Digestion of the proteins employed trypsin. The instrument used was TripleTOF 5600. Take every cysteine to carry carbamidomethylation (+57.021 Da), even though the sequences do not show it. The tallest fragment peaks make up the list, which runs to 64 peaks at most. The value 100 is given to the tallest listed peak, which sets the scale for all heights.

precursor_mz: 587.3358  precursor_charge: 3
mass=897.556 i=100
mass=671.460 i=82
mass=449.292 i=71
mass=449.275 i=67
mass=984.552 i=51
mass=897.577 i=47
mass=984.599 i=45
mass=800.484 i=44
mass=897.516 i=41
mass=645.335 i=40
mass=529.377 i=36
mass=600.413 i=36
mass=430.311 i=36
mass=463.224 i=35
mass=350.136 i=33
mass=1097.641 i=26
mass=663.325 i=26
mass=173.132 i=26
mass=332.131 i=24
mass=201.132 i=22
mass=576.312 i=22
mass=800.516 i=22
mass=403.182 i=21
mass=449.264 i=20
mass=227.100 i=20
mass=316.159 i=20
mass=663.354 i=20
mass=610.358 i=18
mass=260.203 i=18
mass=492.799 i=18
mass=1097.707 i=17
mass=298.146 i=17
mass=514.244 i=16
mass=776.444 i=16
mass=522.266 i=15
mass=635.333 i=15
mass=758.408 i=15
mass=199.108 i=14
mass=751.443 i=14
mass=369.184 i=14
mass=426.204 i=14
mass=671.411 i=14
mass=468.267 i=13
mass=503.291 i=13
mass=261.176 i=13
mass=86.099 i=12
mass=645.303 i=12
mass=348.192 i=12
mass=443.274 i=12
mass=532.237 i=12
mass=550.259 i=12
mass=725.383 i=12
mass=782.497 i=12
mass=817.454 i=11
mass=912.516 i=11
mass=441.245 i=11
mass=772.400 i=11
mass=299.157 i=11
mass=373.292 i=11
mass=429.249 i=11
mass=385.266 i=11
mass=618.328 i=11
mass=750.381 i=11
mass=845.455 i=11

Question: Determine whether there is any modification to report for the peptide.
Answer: No, nothing to report.

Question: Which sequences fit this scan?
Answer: SLDSFLLSPEAAVGLLK
Conf.: 0.99

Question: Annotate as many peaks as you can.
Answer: 897.556 = y9, 671.460 = y7, 449.275 = y9(2+), 800.484 = y8, 645.335 = b6-H2O, 529.377 = y5, 600.413 = y6, 430.311 = y4, 463.224 = int LDSF, 350.136 = int DSF, 1097.641 = y11, 663.325 = b6, 173.132 = a2, 403.182 = b4, 260.203 = y2, 492.799 = y10(2+), 298.146 = b3-H2O, 758.408 = b7-H2O, 86.099 = imm L/I, 348.192 = int SFL, 532.237 = b5-H2O, 550.259 = b5, 845.455 = b8-H2O